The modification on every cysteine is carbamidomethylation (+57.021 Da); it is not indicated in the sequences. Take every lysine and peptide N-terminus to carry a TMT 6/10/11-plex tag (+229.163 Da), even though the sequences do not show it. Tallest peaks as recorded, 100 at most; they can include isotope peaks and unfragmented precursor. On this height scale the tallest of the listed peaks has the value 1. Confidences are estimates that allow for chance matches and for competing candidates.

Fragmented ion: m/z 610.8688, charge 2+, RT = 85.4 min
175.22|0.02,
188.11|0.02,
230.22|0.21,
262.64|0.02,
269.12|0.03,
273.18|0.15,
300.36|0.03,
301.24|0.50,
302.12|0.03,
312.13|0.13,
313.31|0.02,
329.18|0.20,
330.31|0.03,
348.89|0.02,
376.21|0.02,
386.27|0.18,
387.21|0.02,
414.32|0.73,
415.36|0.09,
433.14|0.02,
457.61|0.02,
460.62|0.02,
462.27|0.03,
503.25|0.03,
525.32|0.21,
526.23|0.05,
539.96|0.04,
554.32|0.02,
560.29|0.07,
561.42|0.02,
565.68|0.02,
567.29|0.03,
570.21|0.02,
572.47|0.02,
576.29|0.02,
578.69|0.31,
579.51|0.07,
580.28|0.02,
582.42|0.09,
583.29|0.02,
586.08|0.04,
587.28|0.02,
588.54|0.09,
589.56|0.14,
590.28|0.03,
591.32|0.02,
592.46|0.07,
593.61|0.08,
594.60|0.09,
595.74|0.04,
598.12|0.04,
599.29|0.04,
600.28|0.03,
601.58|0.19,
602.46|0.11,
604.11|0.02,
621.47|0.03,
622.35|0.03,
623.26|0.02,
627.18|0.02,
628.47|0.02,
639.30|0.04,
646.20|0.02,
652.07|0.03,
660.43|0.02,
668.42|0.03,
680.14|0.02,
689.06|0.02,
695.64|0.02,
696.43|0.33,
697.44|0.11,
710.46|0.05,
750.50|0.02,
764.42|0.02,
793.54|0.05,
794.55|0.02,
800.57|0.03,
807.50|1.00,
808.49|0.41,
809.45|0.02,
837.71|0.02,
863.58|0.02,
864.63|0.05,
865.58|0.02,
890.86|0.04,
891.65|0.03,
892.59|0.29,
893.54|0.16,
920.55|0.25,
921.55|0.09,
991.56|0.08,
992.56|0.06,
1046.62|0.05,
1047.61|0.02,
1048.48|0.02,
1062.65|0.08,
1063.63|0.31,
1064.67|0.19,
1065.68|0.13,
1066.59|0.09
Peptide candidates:
  ALPANPVPGR (near certain)
Mass error: -0.8 ppm | Bond coverage: 8 of 9 | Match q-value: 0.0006 | Taxon: Homo sapiens | Measured neutral mass: 1219.723 Da | Order not shown by the fragments: P8-G9
Annotation: 807.50: y8, 414.32: b2, 301.24: b1, 808.49: y8 13C, 696.43: b5, 892.59: b7, 920.55: y9, 525.32: y5, 329.18: y3, 386.27: a2, 893.54: b7 13C, 273.18: a1, 312.13: y3-NH3, 697.44: b5 13C, 582.42: b4, 921.55: y9 13C, 415.36: b2 13C, 1046.62: b9, 526.23: y5 13C, 710.46: y7, 793.54: b6, 639.30: y6, 622.35: y6-NH3, 668.42: a5, 554.32: a4, 794.55: b6 13C, 175.22: y1, 583.29: b4 13C, 1047.61: b9 13C

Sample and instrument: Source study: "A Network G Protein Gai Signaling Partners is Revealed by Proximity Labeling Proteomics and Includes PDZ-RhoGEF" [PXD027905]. Organism(s): Homo sapiens. Reduction with DTT, chloroacetamide alkylation, trypsin digestion, C18 desalting, TMT10plex labeling, pooled, high-pH reversed-phase fractionation into 8 fractions; nano-LC C18 50 cm, Orbitrap Fusion, multinotch SPS-MS3 quantitation. The sample was digested using trypsin. The instrument was Orbitrap Fusion, and the fragmentation method was CID. Expect fragment mass errors of up to 0.5 m/z.